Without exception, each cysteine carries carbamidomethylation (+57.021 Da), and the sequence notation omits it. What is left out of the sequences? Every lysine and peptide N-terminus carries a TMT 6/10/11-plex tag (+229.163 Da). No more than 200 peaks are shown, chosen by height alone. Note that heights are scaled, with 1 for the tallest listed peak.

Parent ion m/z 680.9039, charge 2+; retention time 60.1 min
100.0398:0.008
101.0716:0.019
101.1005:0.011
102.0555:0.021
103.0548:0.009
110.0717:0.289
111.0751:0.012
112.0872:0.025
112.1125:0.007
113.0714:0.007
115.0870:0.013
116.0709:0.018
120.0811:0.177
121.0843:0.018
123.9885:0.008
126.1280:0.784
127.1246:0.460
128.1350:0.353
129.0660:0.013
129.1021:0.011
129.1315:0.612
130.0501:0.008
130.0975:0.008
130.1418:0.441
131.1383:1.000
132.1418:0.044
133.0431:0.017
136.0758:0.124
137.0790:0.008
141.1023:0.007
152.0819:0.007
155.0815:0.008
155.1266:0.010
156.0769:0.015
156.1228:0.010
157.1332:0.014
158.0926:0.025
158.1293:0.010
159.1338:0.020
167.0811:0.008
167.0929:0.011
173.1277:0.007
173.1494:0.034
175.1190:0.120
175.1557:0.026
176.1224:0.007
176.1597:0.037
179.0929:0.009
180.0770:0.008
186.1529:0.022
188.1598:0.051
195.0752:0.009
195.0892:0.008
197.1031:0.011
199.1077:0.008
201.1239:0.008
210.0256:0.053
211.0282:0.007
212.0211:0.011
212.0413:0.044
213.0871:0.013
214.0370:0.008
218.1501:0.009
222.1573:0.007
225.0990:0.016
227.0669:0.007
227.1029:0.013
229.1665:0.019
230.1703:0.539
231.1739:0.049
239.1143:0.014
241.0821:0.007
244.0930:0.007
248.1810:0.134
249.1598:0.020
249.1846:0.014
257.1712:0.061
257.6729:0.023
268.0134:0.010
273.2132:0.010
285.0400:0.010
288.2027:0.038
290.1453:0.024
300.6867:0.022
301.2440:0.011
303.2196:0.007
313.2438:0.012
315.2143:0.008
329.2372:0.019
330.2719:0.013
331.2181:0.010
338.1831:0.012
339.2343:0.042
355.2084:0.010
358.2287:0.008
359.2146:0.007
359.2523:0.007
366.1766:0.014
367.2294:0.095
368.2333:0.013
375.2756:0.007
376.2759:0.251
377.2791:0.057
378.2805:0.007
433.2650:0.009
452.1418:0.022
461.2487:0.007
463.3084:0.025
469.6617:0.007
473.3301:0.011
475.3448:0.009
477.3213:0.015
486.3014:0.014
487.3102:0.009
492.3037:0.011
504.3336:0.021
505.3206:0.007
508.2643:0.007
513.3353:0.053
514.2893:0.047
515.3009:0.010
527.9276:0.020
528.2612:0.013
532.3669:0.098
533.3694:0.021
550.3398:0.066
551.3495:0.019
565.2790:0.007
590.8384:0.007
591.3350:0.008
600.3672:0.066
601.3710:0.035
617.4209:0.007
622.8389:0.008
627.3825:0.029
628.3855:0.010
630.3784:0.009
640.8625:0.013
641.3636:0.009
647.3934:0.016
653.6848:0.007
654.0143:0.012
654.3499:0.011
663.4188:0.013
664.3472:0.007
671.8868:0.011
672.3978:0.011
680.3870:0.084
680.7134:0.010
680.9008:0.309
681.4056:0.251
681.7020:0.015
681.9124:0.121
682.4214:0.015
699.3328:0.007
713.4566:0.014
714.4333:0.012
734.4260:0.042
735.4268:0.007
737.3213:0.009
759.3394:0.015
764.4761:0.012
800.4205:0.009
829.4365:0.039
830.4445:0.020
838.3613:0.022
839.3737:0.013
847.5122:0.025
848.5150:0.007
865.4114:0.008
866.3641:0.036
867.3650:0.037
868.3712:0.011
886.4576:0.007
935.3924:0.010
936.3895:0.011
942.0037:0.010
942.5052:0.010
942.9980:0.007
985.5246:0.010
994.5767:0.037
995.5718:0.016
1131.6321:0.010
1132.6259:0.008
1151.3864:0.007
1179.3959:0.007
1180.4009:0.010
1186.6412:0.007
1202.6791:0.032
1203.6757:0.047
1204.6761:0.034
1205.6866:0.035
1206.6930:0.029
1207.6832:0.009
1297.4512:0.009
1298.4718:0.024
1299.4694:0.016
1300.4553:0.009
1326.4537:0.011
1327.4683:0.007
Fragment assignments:
376.2759,y1+
475.3448,y2+
532.3669,y3+
647.3934,y4+
734.4260,y5+
847.5122,y6+
994.5767,y7+
367.2294,b1+
627.3825,b3+
829.4365,b5+
886.4576,b6+
985.5246,b7+
359.2523,y1-NH3+
339.2343,a1+
486.3014,a2+
680.9008,parent++
110.0717,imm H
120.0811,imm F
230.1703,intact tag
126.1280,reporter
127.1246,reporter
128.1350,reporter
129.1315,reporter
130.1418,reporter
131.1383,reporter
111.0751,imm H iso1
121.0843,imm F iso1
132.1418,reporter iso1
231.1739,intact tag iso1
368.2333,b1+ iso1
377.2791,y1+ iso1
378.2805,y1+ iso2
533.3694,y3+ iso1
628.3855,b3+ iso1
681.4056,parent++ iso1
681.9124,parent++ iso2
735.4268,y5+ iso1
830.4445,b5+ iso1
848.5150,y6+ iso1
995.5718,y7+ iso1
Top hit: HFISDGVK 99%
Modified residues: only the fixed ones | Calculated monoisotopic mass: 1359.7916 Da | Precursor error: +1.2 ppm | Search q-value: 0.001 | Observed mass: 1359.793 Da | Termini: one end was not made by the enzyme | Residues whose order the peaks leave open: none

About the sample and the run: Source organism: Bos taurus. Conditions of this sample: material: serum. Digested with trypsin. MS used: Q Exactive.